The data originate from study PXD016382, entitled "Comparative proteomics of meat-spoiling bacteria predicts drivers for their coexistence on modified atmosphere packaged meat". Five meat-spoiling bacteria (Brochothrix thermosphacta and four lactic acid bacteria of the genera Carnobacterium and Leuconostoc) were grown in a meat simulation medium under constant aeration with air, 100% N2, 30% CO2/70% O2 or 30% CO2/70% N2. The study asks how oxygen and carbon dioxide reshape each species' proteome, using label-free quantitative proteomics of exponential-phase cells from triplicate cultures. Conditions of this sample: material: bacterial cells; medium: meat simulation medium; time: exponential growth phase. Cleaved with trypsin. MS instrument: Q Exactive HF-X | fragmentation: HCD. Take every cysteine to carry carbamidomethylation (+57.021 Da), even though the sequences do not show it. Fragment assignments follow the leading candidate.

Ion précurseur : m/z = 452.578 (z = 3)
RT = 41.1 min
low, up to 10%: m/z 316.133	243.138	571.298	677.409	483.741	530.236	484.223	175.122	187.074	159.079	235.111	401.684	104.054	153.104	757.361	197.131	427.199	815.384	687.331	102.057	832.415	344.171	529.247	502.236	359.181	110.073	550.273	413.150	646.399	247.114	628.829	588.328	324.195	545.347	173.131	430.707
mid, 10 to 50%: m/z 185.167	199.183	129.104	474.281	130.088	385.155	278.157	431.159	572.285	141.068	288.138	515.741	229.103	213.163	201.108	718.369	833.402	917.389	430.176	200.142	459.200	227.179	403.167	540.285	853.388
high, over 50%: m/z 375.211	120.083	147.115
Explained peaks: {"102.057": "E immonium", "104.054": "M immonium", "110.073": "H immonium", "175.122": "y1", "185.167": "a2", "213.163": "b2", "344.171": "y5++", "401.684": "y6++", "427.199": "y7-CH4SO++", "459.200": "y7++", "483.741": "y8-CH4SO++", "515.741": "y8++", "540.285": "y9-CH4SO++", "550.273": "y4", "572.285": "y9++", "628.829": "y10++", "687.331": "y5", "853.388": "y7-CH4SO", "917.389": "y7"}
Candidate sequences:
  VLLIDDHEM(+15.99)VR (confidence 99%)
Chemical formula: C58H98N16O19S
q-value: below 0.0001
Residues whose order the peaks leave open: E8-V10